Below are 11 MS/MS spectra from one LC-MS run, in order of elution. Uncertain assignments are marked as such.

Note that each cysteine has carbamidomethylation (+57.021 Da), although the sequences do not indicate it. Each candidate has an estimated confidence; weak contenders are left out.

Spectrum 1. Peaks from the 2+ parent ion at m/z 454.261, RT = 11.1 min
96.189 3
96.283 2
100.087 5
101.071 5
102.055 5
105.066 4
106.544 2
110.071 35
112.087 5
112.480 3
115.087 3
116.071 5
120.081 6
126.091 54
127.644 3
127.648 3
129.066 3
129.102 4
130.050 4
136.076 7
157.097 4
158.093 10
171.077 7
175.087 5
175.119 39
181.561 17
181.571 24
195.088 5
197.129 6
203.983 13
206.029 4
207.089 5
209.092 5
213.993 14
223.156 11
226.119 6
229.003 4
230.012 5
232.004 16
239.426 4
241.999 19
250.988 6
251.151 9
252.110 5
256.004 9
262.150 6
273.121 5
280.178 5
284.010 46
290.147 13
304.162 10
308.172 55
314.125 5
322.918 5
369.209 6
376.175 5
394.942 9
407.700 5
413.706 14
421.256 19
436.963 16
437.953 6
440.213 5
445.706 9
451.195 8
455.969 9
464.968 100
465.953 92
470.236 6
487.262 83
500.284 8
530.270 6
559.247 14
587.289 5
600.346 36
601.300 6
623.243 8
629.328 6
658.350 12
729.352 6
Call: K[Acetyl]HIPQSR - 0.70
Peaks accounted for: y1 = 175.119 | y2 = 262.150 | y4 = 487.262 | y5 = 600.346 | y6²⁺ = 369.209 | b2 = 308.172 | b3 = 421.256 | y1-NH3 = 158.093 | y4-NH3 = 470.236 | a2 = 280.178 | imm Q = 101.071 | imm H = 110.071 | imm R-NH3 = 112.087 | imm K(ac)-NH3 = 126.091

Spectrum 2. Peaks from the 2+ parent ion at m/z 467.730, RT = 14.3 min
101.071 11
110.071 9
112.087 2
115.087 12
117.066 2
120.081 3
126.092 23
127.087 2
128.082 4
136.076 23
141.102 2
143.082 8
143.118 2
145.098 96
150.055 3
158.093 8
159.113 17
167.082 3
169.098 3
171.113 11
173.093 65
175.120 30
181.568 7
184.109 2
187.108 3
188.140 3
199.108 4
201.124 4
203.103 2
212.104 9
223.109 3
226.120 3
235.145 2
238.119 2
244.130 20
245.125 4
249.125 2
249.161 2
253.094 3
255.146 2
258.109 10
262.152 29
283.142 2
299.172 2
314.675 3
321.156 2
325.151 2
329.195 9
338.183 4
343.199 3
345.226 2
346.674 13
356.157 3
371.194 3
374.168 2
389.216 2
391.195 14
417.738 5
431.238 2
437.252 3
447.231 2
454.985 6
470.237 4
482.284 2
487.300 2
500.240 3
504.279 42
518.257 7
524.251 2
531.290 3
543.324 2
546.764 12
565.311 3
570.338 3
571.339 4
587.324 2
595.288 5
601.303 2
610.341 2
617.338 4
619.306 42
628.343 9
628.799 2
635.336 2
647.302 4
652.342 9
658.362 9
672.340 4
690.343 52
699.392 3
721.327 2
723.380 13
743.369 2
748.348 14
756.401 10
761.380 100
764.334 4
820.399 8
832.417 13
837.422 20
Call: SVTEEVDR - 0.70
Peaks accounted for: y1 = 175.120 | y3 = 389.216 | y4 = 518.257 | y5 = 647.302 | y6 = 748.348 | b2 = 187.108 | y1-NH3 = 158.093 | b2-H2O = 169.098 | a2 = 159.113 | imm R-NH3 = 112.087
Likely interfering peptide: TAAADIESR, 2+, precursor 467.24. Ions: b2 = 173.093 | b3 = 244.130 | y2 = 262.152 | y3 = 391.195 | y4 = 504.279 | y5 = 619.306 | y6 = 690.343 | y7 = 761.380 | y8 = 832.417

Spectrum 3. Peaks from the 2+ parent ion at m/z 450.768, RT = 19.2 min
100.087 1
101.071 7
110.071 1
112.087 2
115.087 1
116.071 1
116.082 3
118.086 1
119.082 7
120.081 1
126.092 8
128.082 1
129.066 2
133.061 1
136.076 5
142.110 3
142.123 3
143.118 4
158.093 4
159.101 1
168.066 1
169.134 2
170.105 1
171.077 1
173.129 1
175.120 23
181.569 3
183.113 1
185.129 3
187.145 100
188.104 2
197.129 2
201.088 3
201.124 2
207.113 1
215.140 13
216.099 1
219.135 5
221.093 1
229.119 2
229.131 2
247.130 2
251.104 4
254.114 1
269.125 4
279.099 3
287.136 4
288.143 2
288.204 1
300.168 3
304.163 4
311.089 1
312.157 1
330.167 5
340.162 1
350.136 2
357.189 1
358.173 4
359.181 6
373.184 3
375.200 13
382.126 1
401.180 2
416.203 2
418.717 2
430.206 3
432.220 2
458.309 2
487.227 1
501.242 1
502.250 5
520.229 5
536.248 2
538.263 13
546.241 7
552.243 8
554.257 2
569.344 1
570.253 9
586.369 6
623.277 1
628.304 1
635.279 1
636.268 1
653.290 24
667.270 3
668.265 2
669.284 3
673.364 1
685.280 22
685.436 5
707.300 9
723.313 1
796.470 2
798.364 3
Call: NTVQK[Acetyl]LR - 0.80
Peaks accounted for: y1 = 175.120 | y2 = 288.204 | y3 = 458.309 | y4 = 586.369 | y5 = 685.436 | b2 = 216.099 | y1-NH3 = 158.093 | y4-NH3 = 569.344 | a2 = 188.104 | imm Q = 101.071 | imm R-NH3 = 112.087 | imm K(ac)-NH3 = 126.092 | imm K(ac) = 143.118

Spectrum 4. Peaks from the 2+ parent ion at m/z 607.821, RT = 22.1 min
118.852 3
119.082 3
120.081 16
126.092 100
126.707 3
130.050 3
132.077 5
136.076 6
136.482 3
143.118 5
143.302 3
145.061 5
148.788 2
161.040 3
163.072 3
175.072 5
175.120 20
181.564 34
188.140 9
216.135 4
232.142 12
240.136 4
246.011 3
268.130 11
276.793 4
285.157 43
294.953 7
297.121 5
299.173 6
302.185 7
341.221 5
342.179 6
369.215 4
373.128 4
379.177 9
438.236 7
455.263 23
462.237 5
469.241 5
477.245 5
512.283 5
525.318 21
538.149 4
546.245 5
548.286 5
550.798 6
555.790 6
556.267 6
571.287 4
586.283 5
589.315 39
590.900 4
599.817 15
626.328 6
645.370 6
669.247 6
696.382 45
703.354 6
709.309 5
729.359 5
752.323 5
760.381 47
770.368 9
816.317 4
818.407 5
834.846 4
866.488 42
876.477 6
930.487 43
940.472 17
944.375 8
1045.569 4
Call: no peptide assigned

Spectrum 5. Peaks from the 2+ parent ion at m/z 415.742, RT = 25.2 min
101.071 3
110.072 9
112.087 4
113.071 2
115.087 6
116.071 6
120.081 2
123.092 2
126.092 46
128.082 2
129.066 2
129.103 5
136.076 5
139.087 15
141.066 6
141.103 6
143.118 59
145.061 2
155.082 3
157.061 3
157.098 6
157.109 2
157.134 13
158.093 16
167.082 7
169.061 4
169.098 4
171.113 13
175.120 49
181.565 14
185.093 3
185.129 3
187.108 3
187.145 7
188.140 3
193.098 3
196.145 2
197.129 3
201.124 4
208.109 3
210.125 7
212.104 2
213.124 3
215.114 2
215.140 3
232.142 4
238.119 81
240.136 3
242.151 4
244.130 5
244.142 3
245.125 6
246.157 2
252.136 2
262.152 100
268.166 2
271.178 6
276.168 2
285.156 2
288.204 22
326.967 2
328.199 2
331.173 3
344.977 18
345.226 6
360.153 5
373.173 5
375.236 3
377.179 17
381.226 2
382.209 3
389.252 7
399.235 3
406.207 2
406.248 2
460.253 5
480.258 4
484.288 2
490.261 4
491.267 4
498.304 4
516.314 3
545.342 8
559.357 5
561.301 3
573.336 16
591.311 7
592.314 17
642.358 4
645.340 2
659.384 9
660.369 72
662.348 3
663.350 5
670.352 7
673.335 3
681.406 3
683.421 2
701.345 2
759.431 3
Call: AVSGVELR - 0.95
Peaks accounted for: y1 = 175.120 | y2 = 288.204 | y4 = 516.314 | y5 = 573.336 | y6 = 660.369 | y7 = 759.431 | b2 = 171.113 | y1-H2O = 157.109 | y1-NH3 = 158.093 | y2-NH3 = 271.178 | y3-H2O = 399.235 | y4-H2O = 498.304 | y6-H2O = 642.358 | b3-H2O = 240.136 | a2 = 143.118 | internal VSG = 244.130 | internal SGVE = 373.173 | imm R-NH3 = 112.087

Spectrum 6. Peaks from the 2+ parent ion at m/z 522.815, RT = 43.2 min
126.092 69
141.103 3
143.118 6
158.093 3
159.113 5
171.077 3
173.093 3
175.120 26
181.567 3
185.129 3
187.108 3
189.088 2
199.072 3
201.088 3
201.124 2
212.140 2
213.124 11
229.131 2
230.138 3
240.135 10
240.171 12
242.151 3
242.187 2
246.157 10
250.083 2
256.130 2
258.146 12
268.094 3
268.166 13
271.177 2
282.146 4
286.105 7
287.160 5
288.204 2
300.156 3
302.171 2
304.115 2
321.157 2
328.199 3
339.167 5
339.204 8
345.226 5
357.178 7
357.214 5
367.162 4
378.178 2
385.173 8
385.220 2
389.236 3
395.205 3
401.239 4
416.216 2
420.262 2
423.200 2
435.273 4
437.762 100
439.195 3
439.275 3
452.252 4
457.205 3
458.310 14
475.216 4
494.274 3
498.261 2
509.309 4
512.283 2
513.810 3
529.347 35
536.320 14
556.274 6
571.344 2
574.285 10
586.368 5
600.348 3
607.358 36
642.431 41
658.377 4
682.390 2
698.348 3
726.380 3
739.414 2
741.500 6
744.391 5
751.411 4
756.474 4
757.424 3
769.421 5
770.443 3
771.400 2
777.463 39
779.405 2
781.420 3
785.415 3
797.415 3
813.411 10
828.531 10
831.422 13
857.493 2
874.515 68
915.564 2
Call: KTKNDIGLR - 0.55
Peaks accounted for: y1 = 175.120 | y2 = 288.204 | y3 = 345.226 | y4 = 458.310 | b7 = 757.424 | y1-NH3 = 158.093 | y2-NH3 = 271.177 | y3-NH3 = 328.199 | b2-H2O = 212.140 | b2-NH3 = 213.124 | b6-H2O = 682.390 | b7-H2O = 739.414 | precursor-H2O²⁺ = 513.810

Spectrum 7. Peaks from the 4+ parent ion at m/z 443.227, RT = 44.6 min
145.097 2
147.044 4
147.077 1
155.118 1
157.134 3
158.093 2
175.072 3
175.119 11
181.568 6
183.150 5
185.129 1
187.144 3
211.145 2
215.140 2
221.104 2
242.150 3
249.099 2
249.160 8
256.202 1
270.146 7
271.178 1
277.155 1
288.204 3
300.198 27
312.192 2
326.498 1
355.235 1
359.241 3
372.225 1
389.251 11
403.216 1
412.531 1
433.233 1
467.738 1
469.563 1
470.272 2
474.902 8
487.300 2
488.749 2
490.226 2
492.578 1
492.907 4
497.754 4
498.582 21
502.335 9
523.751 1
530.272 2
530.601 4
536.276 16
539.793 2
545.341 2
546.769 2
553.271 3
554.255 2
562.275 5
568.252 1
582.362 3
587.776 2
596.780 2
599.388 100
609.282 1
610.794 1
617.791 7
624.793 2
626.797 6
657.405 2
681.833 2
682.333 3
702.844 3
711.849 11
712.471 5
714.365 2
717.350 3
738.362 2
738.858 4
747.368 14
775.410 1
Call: not identified

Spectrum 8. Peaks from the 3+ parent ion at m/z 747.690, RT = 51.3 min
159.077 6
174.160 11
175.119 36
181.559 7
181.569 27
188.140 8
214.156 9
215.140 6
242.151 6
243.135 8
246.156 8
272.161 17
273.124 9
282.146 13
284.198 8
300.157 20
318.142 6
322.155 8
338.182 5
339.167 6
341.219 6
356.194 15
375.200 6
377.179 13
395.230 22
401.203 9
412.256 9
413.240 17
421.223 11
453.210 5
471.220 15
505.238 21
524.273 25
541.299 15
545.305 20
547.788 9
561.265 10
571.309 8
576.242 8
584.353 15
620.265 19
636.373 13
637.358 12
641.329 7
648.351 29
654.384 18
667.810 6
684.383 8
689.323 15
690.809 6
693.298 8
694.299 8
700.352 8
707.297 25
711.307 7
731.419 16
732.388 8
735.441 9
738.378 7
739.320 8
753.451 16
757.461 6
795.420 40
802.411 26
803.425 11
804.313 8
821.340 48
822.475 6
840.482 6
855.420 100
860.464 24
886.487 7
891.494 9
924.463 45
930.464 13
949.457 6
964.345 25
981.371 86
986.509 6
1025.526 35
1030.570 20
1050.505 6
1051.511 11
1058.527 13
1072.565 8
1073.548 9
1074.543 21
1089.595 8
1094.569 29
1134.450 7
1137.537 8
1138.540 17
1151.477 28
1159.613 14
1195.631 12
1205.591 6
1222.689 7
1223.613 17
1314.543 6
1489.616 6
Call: no reliable match

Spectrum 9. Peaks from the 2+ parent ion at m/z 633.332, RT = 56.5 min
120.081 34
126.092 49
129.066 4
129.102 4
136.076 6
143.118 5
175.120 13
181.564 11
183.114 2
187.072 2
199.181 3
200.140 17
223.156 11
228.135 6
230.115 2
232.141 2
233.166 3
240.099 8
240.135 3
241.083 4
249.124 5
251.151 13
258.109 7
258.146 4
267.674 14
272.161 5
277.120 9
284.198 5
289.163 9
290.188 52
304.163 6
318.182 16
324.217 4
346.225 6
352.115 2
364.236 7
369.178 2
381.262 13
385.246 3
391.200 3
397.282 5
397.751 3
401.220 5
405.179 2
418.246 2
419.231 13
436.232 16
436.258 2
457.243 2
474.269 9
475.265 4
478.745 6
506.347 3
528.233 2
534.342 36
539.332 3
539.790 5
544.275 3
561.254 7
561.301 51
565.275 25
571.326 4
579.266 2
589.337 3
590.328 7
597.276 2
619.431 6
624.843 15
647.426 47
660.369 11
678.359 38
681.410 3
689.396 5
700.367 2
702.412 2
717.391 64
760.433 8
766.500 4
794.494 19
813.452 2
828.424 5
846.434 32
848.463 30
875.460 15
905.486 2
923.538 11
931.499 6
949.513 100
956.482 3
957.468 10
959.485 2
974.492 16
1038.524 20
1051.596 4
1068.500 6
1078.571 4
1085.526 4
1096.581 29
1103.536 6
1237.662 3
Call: NLYDAVSNITR - 0.65
Peaks accounted for: y1 = 175.120 | y5 = 590.328 | y6 = 689.396 | y7 = 760.433 | y8 = 875.460 | y9 = 1038.524 | b2 = 228.135 | b3 = 391.200 | a2 = 200.140 | imm Y = 136.076

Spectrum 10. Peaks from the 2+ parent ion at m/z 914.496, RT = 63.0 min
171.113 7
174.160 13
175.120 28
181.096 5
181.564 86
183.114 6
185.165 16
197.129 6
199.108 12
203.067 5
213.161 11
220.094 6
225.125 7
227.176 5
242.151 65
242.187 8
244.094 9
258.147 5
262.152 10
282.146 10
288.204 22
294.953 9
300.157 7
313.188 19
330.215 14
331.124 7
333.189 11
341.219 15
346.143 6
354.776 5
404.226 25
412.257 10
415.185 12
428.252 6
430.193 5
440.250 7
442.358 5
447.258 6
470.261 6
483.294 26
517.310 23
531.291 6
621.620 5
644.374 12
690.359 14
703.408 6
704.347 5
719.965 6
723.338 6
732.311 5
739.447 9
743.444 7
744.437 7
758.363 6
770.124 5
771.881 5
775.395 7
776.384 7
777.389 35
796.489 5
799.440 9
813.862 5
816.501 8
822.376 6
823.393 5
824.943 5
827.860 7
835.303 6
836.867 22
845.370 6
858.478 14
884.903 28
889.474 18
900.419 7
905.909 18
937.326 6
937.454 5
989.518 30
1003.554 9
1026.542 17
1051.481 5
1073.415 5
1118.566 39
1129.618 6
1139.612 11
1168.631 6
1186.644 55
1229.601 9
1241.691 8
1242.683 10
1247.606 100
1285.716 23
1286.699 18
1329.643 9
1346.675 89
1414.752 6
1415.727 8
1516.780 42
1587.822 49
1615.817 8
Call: VLSDQVGSEK[Acetyl]VLQDLR - 0.90
Peaks accounted for: y1 = 175.120 | y2 = 288.204 | y4 = 531.291 | y5 = 644.374 | y6 = 743.444 | y9 = 1129.618 | y10 = 1186.644 | y11 = 1285.716 | b2 = 213.161 | y10-H2O = 1168.631 | a2 = 185.165

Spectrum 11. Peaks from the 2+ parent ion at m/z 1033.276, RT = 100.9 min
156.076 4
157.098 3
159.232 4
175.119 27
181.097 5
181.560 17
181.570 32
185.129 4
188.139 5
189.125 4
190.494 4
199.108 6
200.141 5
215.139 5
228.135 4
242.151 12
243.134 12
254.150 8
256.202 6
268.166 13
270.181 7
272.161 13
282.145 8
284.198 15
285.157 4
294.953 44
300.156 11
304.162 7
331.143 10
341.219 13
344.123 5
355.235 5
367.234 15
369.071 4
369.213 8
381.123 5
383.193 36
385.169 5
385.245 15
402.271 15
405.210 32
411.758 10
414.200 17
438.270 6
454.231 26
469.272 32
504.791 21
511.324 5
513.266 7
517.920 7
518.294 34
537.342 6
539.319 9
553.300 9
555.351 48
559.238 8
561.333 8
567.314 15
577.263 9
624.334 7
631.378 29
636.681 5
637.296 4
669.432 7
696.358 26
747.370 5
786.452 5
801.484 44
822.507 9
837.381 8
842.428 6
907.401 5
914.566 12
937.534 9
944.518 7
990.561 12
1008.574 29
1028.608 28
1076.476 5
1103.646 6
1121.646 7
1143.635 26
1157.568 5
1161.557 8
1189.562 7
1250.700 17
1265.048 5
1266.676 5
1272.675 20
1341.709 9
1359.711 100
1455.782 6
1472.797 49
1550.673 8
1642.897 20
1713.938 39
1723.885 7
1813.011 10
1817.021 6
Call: no confident match

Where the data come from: The sample analysed here came from Saccharomyces cerevisiae. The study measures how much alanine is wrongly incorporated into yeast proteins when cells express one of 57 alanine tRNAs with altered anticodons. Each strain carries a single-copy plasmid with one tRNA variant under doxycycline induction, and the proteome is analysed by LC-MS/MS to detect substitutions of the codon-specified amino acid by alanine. Conditions of this sample: material: cells; medium: medium lacking leucine and uracil. Protein digestion was performed with trypsin. Measured on Orbitrap Eclipse (HCD).